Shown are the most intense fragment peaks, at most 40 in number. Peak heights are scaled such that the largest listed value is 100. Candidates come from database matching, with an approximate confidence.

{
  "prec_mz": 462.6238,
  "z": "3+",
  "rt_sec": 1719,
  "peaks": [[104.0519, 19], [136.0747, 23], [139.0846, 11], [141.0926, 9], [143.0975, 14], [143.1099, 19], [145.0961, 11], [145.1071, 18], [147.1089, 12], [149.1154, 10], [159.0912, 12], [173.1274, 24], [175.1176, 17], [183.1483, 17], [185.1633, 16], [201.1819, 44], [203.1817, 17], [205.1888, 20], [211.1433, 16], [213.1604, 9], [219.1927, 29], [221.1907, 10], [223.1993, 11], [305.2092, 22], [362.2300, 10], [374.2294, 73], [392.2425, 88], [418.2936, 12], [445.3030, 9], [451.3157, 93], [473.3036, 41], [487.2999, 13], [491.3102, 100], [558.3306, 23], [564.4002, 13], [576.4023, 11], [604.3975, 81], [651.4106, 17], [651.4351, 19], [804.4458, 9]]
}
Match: (itraq8)-SVLMSLK(itraq8) - almost certain, 99%
Theoretical neutral mass: 1384.8573 Da
Precursor error: -5.6 ppm
Intensity explained: 50%
Protein match: Clathrin light chain (CLTB, A0ABI7ZNC8)
Species: Felis catus
What each peak is:
y1	451.3157
y2	564.4002
y3	651.4351
b1	392.2425
b2	491.3102
b3	604.3975
b2-H2O	473.3036
a3	576.4023
int. VL-CO	185.1633
int. VL	213.1604
M immonium	104.0519
tag ion	305.2092

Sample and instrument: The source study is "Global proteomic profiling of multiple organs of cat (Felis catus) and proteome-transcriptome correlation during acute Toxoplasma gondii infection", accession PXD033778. Species sampled: Felis catus. The sample: time: 7 days post-infection. The proteins were cleaved with trypsin. The spectra were recorded on TripleTOF 5600.